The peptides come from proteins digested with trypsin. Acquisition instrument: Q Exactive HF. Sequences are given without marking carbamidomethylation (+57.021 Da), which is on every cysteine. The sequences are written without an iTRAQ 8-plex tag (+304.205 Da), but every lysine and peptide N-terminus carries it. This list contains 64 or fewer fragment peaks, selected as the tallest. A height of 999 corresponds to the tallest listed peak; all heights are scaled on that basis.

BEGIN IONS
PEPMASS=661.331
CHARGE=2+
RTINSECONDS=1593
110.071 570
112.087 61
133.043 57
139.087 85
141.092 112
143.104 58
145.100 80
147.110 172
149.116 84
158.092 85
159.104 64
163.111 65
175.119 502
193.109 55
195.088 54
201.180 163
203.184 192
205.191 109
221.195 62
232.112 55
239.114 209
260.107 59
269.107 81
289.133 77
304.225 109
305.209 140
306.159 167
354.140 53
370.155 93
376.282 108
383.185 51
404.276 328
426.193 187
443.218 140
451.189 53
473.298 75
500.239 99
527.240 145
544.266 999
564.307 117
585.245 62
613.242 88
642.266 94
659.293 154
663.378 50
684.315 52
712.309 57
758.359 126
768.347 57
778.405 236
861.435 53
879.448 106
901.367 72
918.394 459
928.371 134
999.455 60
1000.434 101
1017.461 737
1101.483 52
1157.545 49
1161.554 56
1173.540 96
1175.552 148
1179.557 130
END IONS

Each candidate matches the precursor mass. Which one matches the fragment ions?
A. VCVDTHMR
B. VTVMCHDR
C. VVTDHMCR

A fits best. b and y ions with a match: 12 for A, 3 for B and 3 for C.

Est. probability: 99%
Ion assignments:
ion	m/z
Imm-H	110.071
Imm-R-NH3	112.087
Imm-C(cam)	133.043
y1-NH3	158.092
y1	175.119
internal CV-CO	232.112
internal TH	239.114
internal CV	260.107
internal HM	269.107
y2-NH3	289.133
y2	306.159
internal DTH	354.140
internal THM	370.155
a1	376.282
b1	404.276
y3-NH3	426.193
y3	443.218
y7-NH3^2+	451.189
y4-NH3	527.240
y4	544.266
b2	564.307
y5-NH3	642.266
y5	659.293
b3	663.378
y6	758.359
b4	778.405
b5-H2O	861.435
b5	879.448
y7-NH3	901.367
y7	918.394